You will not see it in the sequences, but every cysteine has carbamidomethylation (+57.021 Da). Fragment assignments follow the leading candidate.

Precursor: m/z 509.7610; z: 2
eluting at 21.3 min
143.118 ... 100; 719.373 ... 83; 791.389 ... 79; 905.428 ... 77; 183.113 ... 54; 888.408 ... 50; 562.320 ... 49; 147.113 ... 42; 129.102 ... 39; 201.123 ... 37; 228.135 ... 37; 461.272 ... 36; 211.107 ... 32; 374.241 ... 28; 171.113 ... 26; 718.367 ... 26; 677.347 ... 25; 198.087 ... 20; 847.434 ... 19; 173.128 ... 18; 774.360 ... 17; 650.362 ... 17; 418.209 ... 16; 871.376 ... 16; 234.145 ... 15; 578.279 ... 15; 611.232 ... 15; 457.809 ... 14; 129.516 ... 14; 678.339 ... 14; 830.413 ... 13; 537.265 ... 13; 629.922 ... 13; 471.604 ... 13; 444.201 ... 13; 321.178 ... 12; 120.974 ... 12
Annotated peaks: {"y1-H2O": 129.102, "y1": 147.113, "b2-NH3": 211.107, "b2": 228.135, "y3": 374.241, "y4": 461.272, "y5": 562.320, "y6": 677.347, "y7-NH3": 774.360, "y7": 791.389, "y8-NH3": 888.408, "y8": 905.428}
Plausible peptides:
* INNDTSNLK (0.99)
Mods: none | Elemental formula: C41H71N13O17 | Theoretical neutral mass: 1017.5091 Da | Source protein: Titin homolog (LOC113492311, A0A7E5VBA9) | Species: Trichoplusia ni | Precursor neutral mass: 1017.507 Da

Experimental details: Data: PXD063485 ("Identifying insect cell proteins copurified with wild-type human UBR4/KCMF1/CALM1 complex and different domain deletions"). The sample analysed here came from Trichoplusia ni. The peptides come from proteins digested with trypsin. The measurements used Orbitrap Exploris 480 as the mass spectrometer and HCD for fragmentation.